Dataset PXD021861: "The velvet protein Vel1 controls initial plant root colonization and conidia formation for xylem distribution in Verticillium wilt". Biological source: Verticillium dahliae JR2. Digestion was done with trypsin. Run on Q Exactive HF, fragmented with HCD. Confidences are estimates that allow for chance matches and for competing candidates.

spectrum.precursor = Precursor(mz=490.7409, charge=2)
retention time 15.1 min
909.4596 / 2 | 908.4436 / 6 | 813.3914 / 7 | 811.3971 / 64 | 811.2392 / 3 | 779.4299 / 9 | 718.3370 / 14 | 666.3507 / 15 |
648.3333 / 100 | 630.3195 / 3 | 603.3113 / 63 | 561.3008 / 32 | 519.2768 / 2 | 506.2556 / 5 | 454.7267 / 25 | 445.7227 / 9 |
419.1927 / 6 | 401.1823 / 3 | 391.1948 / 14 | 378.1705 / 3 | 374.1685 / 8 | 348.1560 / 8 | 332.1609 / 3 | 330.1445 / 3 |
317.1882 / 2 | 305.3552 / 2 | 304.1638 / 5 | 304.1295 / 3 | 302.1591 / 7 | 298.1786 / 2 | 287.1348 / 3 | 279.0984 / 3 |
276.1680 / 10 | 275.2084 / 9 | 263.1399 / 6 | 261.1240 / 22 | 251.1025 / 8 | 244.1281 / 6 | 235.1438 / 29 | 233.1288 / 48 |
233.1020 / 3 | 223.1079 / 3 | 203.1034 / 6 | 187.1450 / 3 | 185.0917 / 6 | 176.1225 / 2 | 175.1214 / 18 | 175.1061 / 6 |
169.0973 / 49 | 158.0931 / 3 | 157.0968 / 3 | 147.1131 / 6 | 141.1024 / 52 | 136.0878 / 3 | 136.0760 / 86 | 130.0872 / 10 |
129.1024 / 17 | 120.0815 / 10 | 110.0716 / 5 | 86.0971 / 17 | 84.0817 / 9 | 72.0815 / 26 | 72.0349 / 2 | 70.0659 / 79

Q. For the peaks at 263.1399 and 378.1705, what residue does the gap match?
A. The gap amounts to 115.0306; the matching residue is aspartate (D) at residue mass 115.0269.

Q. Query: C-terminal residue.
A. Arginine, written R.

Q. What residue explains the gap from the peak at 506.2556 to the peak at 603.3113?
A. The match is proline (P): gap 97.0557, residue mass 97.0528.

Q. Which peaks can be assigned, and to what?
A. y1 +R = 175.1214 | y2 +T = 276.1680 | y4 +TE = 506.2556 | y5 +P = 603.3113 | y5++ = 302.1591 | y6 +D = 718.3370 | b2 +VY = 263.1399 | b3 +D = 378.1705 | y1-NH3 = 158.0931 | a2 = 235.1438 | immonium P = 70.0659 | immonium V = 72.0815 | immonium Y = 136.0760 | y1 13C = 176.1225

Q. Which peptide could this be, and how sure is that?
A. VYDPTETR [highly likely, 95%]

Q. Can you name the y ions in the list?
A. y1, y2, y4, y5 and y6.

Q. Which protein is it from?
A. DUF2433 domain-containing protein (BJF96_g2724, A0AA44WQA3), residues 228 to 235.

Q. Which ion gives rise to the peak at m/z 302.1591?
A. m/z 302.1591 is identified as y5++, representing the last 5 residues (PTETR), charge 2+.